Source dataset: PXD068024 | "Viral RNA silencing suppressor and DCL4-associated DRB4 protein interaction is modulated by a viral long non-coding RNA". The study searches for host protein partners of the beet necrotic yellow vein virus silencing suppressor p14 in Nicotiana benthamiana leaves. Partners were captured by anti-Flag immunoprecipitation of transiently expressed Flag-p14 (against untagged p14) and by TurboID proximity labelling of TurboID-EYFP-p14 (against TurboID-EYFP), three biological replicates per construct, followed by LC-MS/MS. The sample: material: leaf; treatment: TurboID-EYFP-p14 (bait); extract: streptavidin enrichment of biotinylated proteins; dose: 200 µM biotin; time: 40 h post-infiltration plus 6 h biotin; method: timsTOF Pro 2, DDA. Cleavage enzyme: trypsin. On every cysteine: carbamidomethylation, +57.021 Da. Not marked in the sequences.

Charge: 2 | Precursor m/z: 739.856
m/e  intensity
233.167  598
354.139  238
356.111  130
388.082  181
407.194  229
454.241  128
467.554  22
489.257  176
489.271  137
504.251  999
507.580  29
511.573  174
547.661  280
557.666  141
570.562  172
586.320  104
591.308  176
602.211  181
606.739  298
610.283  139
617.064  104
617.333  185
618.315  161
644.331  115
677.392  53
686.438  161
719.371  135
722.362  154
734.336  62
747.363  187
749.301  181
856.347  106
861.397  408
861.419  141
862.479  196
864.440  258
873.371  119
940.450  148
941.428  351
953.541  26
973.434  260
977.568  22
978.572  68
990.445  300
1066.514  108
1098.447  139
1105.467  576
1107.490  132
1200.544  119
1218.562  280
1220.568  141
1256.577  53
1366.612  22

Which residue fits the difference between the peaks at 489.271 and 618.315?
A gap of 129.044 fits glutamate (E), residue mass 129.043.

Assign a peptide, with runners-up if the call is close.
LFLDEDELPEMK
ID confidence: secure, 99%

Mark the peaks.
{"a2+": 233.17, "y3+": 407.19, "b4+": 489.27, "y4+": 504.25, "y5+": 617.33, "b5+": 618.32, "y7+": 861.40, "y8-NH3+": 973.43, "y8+": 990.45, "y9+": 1105.47, "y10-H2O+": 1200.54, "y10+": 1218.56}

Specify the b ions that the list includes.
b4 and b5.

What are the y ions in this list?
y3, y4, y5, y7, y8, y9 and y10.